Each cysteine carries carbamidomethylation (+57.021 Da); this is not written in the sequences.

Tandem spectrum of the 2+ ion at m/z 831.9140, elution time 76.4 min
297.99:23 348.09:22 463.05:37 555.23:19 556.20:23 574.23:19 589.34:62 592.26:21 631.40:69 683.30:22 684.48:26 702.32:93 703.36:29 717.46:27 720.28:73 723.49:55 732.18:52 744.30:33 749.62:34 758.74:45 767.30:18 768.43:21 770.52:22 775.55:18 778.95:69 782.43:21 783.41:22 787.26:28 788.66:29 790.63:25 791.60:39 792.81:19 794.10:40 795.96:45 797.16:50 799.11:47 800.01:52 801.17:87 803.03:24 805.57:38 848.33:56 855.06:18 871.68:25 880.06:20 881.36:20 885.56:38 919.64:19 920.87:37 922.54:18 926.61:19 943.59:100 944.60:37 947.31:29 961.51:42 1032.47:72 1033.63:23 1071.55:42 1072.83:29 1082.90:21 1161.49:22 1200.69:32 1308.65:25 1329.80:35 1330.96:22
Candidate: LLKFEALQQEEGEE [confident]
Modifications: none; Monoisotopic mass: 1661.8148 Da; Precursor mass error: -0.8 ppm; Bond coverage: 10 of 13; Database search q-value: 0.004; Cleavage: one end was not made by the enzyme; Order not fixed by the main ion series: L2-K3, G12-E14
Peak identities: y(4) at 463.05; y(5)-H2O at 574.23; y(5) at 592.26; b(5) at 631.40; b(6)-H2O at 684.48; b(6) or y(6)-H2O at 702.32; y(6) at 720.28; y(13)²⁺ at 775.55; y(7) at 848.33; b(8)-NH3 at 926.61; b(8) at 943.59; b(8) 13C at 944.60; y(8) at 961.51; y(9) at 1032.47; y(9) 13C at 1033.63; b(9) at 1071.55; y(10) at 1161.49; b(10) at 1200.69; y(11) at 1308.65; b(11) at 1329.80; b(11) 13C at 1330.96

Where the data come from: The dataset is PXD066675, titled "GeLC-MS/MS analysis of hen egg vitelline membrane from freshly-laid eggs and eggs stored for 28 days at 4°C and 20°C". organism=Gallus gallus. Experimental condition: strain: Lohmann Tradition laying hens; material: egg vitelline membrane; time: 0 days (freshly laid); treatment: none (freshly laid). The digestion used trypsin. The instrument used was LTQ Orbitrap Velos. MS2 resolution: low (0.5 m/z tolerance).